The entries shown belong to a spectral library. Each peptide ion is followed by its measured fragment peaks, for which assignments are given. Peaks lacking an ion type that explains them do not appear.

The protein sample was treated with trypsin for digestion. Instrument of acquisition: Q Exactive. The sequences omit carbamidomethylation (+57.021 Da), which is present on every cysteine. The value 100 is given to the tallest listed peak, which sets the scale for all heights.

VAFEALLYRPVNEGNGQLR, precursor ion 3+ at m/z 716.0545
120.081 ... 100 (imm F)
136.076 ... 19 (imm Y)
143.118 ... 32 (a2)
171.113 ... 34 (b2)
175.119 ... 27 (y1)
318.183 ... 10 (b3)
348.155 ... 28 (int(AFE))
631.342 ... 6 (b6)
644.347 ... 12 (y6)
701.857 ... 8 (y12++)
758.411 ... 10 (y13++)
814.944 ... 8 (y14++)
850.468 ... 11 (y15++)
887.427 ... 6 (y8)
914.989 ... 8 (y16++)
988.515 ... 6 (y17++)
1083.556 ... 22 (y10)
Confidence in the match: very strong

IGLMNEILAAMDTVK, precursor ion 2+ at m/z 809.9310
129.103 ... 20 (y1-H2O)
130.086 ... 20 (y1-NH3)
143.118 ... 15 (a2)
147.113 ... 37 (y1)
171.113 ... 53 (b2)
183.113 ... 15 (int(TV-H2O))
201.124 ... 6 (int(TV))
217.137 ... 14 (int(LM-CO))
244.094 ... 27 (int(NE))
245.131 ... 6 (int(LM))
246.092 ... 24 (int(MN))
246.181 ... 21 (y2)
284.197 ... 95 (b3)
302.153 ... 17 (int(GLM))
347.229 ... 39 (y3)
357.178 ... 25 (int(NEI))
375.130 ... 33 (int(MNE))
389.149 ... 7 (int(AAMD))
462.256 ... 31 (y4)
488.215 ... 17 (int(LMNE))
512.253 ... 35 (b5-NH3)
593.293 ... 33 (y5)
641.297 ... 23 (b6-NH3)
658.318 ... 19 (b6)
664.333 ... 44 (y6)
735.373 ... 70 (y7)
800.920 ... 7 (precursor-H2O++)
848.455 ... 100 (y8)
961.538 ... 65 (y9)
1090.577 ... 31 (y10)
1204.627 ... 50 (y11)
1335.652 ... 20 (y12)
Confidence in the match: very strong

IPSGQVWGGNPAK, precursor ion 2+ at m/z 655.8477
129.103 ... 100 (y1-H2O)
130.087 ... 32 (y1-NH3)
147.113 ... 56 (y1)
159.091 ... 9 (imm W)
183.149 ... 48 (a2)
201.123 ... 11 (y2-NH3)
211.145 ... 33 (b2)
218.148 ... 9 (y2)
315.203 ... 35 (y3)
370.172 ... 27 (int(PSGQ))
469.242 ... 19 (y5-NH3)
543.289 ... 58 (y6)
729.369 ... 50 (y7)
828.439 ... 25 (y8)
996.489 ... 11 (b10)
1013.518 ... 22 (y10)
1100.550 ... 30 (y11)
1197.608 ... 12 (y12)
Confidence in the match: very strong